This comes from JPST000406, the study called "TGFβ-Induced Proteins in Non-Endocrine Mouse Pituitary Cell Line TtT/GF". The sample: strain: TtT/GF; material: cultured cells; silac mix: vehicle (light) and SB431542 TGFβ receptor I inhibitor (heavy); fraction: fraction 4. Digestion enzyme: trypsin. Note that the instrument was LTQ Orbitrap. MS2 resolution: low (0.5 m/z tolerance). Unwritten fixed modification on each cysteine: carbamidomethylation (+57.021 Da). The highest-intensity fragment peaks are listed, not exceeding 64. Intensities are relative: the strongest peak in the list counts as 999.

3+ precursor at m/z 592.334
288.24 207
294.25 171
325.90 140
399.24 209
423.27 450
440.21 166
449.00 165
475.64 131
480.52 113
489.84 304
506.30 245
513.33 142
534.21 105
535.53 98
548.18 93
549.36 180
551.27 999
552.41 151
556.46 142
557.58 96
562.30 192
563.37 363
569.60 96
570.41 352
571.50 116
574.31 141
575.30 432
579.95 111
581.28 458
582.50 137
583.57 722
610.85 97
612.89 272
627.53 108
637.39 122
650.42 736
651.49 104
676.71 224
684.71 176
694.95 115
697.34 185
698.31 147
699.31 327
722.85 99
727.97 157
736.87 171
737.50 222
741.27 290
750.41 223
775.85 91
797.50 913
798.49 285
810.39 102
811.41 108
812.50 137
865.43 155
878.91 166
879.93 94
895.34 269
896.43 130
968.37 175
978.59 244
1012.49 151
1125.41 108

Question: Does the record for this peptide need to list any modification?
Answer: Yes. Mods: a heavy SILAC label on K2 and a heavy SILAC label on R14.

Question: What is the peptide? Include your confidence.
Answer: MK(+6)EEIIEVFVQELR(+6) (confidence 0.99)

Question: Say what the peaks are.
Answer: {"y2": 294.25, "y3": 423.27, "y4": 551.27, "y5": 650.42, "y5++": 325.90, "y6": 797.50, "y6++": 399.24, "y7++": 449.00, "y8++": 513.33, "b5": 637.39, "b6": 750.41, "b7++": 440.21, "b8": 978.59, "b8++": 489.84, "b9++": 563.37, "b10++": 612.89, "y4 M+1": 552.41, "y5 M+1": 651.49, "y6 M+1": 798.49}

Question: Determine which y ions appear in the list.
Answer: y2, y3, y4, y5, y6, y7 and y8.